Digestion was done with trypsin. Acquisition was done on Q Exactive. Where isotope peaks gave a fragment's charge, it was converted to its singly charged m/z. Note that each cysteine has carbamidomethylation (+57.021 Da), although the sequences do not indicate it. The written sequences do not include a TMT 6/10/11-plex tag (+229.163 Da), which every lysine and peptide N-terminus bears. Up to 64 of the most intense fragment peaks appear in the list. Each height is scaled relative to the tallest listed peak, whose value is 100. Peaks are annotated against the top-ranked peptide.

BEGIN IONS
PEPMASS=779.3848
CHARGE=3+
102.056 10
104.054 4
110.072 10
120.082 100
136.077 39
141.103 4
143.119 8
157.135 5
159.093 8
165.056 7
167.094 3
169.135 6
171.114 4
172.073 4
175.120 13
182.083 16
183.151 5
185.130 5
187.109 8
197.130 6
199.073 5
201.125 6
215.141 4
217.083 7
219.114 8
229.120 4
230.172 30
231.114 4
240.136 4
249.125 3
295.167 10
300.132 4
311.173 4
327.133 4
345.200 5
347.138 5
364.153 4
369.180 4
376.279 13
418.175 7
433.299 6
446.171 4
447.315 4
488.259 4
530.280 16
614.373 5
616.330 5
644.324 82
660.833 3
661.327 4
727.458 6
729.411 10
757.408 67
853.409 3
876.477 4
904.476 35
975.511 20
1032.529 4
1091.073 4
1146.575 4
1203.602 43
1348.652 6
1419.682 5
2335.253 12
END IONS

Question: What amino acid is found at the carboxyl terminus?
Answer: Tyrosine, Y.

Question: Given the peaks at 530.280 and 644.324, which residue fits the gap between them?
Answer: The spacing comes out at 114.044. That corresponds to asparagine (N), residue mass 114.043.

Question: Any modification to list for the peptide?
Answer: None to report.

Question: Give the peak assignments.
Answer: 102.056 -> Imm-E, 120.082 -> Imm-F, 136.077 -> Imm-Y, 143.119 -> internal GL-CO, 157.135 -> internal AL-CO, 171.114 -> internal GL, 172.073 -> internal GN, 182.083 -> y1, 185.130 -> internal AL, 199.073 -> internal SE-H2O, 201.125 -> internal LS, 217.083 -> internal SE, 219.114 -> internal FA, 230.172 -> cleaved tag, 295.167 -> y2, 300.132 -> internal GQN, 345.200 -> b1, 364.153 -> internal SEF, 530.280 -> b3, 616.330 -> a4, 644.324 -> b4, 729.411 -> a5, 757.408 -> b5, 876.477 -> a6, 904.476 -> b6, 975.511 -> b7, 1032.529 -> b8, 1146.575 -> b9, 1203.602 -> b10, 1348.652 -> b11-H2O, 1419.682 -> b12-H2O

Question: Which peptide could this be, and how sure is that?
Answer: DGQNLFAGNGYAGLSEFALY
Chance of being right: 99%

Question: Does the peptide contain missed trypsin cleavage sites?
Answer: There are none.

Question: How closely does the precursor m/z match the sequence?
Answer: Against the calculated m/z of 779.3847, the error is +0.1 ppm.

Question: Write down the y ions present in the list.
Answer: y1 and y2.

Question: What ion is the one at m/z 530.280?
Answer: The annotation at m/z 530.280 is b3, which stands for the first 3 residues (DGQ), charge 1+.